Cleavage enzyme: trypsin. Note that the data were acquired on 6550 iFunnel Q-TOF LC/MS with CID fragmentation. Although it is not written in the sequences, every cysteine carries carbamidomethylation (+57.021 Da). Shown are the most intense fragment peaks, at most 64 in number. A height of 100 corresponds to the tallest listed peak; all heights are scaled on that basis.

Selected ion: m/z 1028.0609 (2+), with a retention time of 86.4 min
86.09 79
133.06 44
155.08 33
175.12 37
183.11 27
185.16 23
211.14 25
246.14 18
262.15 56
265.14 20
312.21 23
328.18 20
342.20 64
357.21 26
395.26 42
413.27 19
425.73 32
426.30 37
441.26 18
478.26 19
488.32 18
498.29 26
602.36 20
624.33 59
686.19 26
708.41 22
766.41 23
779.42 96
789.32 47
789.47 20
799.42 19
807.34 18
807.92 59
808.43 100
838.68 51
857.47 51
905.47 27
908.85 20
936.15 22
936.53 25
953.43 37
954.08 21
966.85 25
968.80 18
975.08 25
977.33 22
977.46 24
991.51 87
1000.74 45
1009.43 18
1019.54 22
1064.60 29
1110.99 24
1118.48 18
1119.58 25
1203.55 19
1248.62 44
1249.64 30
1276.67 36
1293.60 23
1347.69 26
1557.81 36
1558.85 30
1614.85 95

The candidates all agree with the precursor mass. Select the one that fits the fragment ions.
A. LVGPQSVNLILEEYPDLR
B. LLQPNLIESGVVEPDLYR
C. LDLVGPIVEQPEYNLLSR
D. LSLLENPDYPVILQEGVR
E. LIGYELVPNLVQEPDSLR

Final answer: C, LDLVGPIVEQPEYNLLSR. Number of matched b and y ions: 1 for A, 1 for B, 18 for C, 1 for D and 1 for E.

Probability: 0.99
Peak annotations:
y1	175.12
y2	262.15
y4	488.32
y5	602.36
y8	991.51
y9	1119.58
y10	1248.62
y11	1347.69
y13	1557.81
y13++	779.42
y14	1614.85
y14++	807.92
y15++	857.47
b3	342.20
b4	441.26
b5	498.29
b9	936.53
b10	1064.60
y14-NH3++	799.42
b8-H2O	789.47
a4	413.27
parent-NH3++	1019.54
int. GP	155.08
Imm-L/I	86.09
y14++ isotope	808.43